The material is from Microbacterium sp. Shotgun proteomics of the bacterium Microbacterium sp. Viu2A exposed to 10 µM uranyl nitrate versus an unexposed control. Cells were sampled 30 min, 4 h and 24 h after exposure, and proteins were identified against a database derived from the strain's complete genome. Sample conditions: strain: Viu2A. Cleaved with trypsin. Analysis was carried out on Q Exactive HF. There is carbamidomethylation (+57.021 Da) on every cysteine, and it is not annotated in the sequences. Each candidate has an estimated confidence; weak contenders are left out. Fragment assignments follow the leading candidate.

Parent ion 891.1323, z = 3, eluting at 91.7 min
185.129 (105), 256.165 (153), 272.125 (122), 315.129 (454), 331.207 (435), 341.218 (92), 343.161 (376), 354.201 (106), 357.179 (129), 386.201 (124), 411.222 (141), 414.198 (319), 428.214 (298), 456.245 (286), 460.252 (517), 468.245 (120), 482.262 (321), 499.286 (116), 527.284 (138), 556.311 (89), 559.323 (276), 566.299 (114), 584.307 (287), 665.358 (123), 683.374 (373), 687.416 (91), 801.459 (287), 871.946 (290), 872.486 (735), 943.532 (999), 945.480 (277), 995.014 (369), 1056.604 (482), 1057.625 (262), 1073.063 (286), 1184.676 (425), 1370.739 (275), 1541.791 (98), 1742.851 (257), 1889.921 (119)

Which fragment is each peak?
ion	m/z
y(3) +GVR	331.207
y(4) +E	460.252
y(5) +V	559.323
y(6) +K	687.416
y(7) +N	801.459
y(8) +A	872.486
y(9) +A	943.532
y(10) +I	1056.604
y(11) +Q	1184.676
y(13) +GE	1370.739
y(15) +GN	1541.791
y(18) 2+ +GGS	871.946
y(19) +F	1889.921
y(19) 2+	945.480
y(20) 2+ +V	995.014
y(22) 2+ +GV	1073.063
b(4)	343.161
b(5) +A	414.198
b(6) +L	527.284
b(7) +G	584.307
b(8) +V	683.374
b(7)-H2O	566.299
b(8)-H2O	665.358
a(5)	386.201
a(6)	499.286
a(7)	556.311
AL internal	185.129
GVV internal	256.165
GVD internal	272.125
GEQ internal	315.129
ALGV internal	341.218
DALG internal	357.179
GEQI internal	428.214

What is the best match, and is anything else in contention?
AGVDALGVVFGGSGNGEQIAANKVEGVR
Conf.: high
Other contenders: none

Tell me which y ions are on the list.
y3, y4, y5, y6, y7, y8, y9, y10, y11, y13, y15, y18, y19, y20 and y22.

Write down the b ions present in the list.
b4, b5, b6, b7 and b8.

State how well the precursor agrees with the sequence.
Referenced to the computed m/z of 891.1315, the error is +0.9 ppm.